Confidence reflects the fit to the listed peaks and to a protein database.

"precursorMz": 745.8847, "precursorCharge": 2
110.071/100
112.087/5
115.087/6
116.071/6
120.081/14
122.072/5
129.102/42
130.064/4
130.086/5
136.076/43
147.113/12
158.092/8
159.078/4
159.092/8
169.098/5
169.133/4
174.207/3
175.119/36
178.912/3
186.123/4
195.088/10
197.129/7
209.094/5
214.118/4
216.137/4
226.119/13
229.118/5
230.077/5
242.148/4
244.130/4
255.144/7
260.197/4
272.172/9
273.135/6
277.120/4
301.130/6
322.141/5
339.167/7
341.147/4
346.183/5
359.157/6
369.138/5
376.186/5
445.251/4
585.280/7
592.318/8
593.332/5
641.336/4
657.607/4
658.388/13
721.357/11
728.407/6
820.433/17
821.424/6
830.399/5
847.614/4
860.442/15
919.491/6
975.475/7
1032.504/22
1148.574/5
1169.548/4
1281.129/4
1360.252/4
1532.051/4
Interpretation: VDKDNVVEFVGNR
Probability: 99%
Molecular formula: C64H103N19O22
Calculated mass: 1489.7525 Da
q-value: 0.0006
Observed mass: 1489.755 Da
Peptide ends: one end was not made by the enzyme
Fragment matches: 112.09 Imm-R-NH3, 120.08 Imm-F, 158.09 y1-NH3, 175.12 y1, 346.18 y3, 445.25 y4, 592.32 y5, 721.36 y6, 820.43 y7, 919.49 y8, 1148.57 y10

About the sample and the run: The sample material stems from Chlamydomonas reinhardtii. The sample was digested using trypsin. Spectra were acquired by HCD fragmentation; the instrument was Q Exactive HF.